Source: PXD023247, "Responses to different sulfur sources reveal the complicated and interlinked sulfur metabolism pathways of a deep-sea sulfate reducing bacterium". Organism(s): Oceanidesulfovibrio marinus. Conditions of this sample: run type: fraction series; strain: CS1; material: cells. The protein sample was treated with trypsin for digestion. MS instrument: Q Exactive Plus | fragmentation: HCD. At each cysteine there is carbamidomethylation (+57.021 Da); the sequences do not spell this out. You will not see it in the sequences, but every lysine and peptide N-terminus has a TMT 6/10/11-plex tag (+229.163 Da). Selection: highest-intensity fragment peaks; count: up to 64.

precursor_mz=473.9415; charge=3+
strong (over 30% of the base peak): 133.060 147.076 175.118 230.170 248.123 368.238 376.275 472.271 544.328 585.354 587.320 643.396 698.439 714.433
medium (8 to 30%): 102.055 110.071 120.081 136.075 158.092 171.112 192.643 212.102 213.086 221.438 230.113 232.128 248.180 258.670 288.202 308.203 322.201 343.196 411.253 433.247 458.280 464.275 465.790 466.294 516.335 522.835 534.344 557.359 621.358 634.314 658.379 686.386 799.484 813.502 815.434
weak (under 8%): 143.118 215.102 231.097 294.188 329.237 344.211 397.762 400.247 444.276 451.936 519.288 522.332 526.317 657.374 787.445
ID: EVEVEAGTK 0.90
Elemental formula: C56[13C]8H108N12[15N]2O21; From protein: NADH-quinone oxidoreductase (nuoG, A0ABX6NFY8)
Peak assignments:
376.275	y1
534.344	y3
458.280	b2
587.320	b3
686.386	b4
815.434	b5
516.335	y3-18
258.670	y3-18^2+
294.188	y4-18^2+
102.055	imm. E
230.170	cleaved tag